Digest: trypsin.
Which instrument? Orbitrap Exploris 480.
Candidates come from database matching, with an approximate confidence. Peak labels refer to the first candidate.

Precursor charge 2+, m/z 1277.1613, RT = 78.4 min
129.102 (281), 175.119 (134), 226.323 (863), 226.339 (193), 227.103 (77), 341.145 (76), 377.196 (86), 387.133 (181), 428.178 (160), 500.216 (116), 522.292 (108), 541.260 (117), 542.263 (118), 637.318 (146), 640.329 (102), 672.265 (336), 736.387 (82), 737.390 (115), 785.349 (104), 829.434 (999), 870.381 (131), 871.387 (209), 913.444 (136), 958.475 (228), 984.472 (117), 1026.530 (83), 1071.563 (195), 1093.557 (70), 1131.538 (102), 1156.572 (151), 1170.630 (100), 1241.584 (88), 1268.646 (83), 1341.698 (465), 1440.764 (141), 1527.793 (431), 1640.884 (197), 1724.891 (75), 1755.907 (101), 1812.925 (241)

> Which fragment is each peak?
175.12 = y1; 227.10 = int PE; 377.20 = y3; 387.13 = int PEC(+57.02); 500.22 = int PEC(+57.02)L; 672.27 = int PEC(+57.02)LGD; 829.43 = y9; 913.44 = b8; 958.48 = y10; 1026.53 = b9; 1071.56 = y11; 1156.57 = y23++; 1170.63 = y12; 1268.65 = p-NH3++; 1341.70 = y14; 1440.76 = y15; 1527.79 = y16; 1640.88 = y17; 1724.89 = b16; 1755.91 = y18; 1812.93 = y19

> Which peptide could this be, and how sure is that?
LKPEC(+57.02)LGDISVGNVLEPGAGAVMAR
Confidence: secure
Next best: none close

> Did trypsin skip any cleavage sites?
None were missed.

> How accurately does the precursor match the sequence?
The theoretical m/z is 1277.1618, which gives an error of -0.4 ppm.